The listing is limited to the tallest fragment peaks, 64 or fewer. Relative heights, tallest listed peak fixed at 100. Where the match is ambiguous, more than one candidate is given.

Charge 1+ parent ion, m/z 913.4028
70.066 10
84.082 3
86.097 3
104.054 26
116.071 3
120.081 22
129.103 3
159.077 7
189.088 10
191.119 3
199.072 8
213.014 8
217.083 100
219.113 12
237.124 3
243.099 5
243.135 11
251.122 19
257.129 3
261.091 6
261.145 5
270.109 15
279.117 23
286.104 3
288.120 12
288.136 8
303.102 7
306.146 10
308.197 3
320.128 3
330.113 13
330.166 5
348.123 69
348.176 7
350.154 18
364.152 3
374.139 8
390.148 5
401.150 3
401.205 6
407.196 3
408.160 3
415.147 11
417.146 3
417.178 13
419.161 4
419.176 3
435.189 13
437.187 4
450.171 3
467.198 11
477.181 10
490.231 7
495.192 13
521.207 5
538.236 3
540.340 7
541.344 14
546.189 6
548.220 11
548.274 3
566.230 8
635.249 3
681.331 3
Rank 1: SEMFASEL
Confidence: confident, 99%
Modified residues: none | Precursor error: +6.2 ppm | Explained intensity: 74% | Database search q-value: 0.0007 | Protein match: TIMELESS-interacting protein (TIPIN, Q9BVW5) | Taxon: Homo sapiens | Observed mass: 912.396 Da | Stretches of unproven order: S1-E2, E7-L8
Labelled peaks: 86.097 imm L/I, 104.054 imm M, 120.081 imm F, 159.077 internal AS, 189.088 a2, 191.119 internal FA-CO, 217.083 b2, 219.113 internal FA, 243.135 y2-H2O, 251.122 internal MF-CO, 261.091 internal EM, 261.145 y2, 270.109 internal ASE-H2O, 279.117 internal MF, 288.120 internal ASE, 288.136 internal FAS-H2O, 306.146 internal FAS, 320.128 a3, 330.166 y3-H2O, 348.123 b3, 348.176 y3, 350.154 internal MFA, 390.148 internal EMF-H2O, 401.205 y4-H2O, 408.160 internal EMF, 435.189 internal FASE, 437.187 internal MFAS, 467.198 a4, 477.181 b4-H2O, 495.192 b4, 538.236 a5, 548.220 b5-H2O, 548.274 y5-H2O, 566.230 b5, 635.249 b6-H2O

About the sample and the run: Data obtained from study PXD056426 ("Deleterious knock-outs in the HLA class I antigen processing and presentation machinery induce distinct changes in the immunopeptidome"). Origin (species): Homo sapiens. Experimental condition: strain: HAP1; material: cultured cells; extract: HLA class I immunopeptides (W6/32 immunoprecipitation). Protease: none. These are HCD spectra acquired on Q Exactive HF.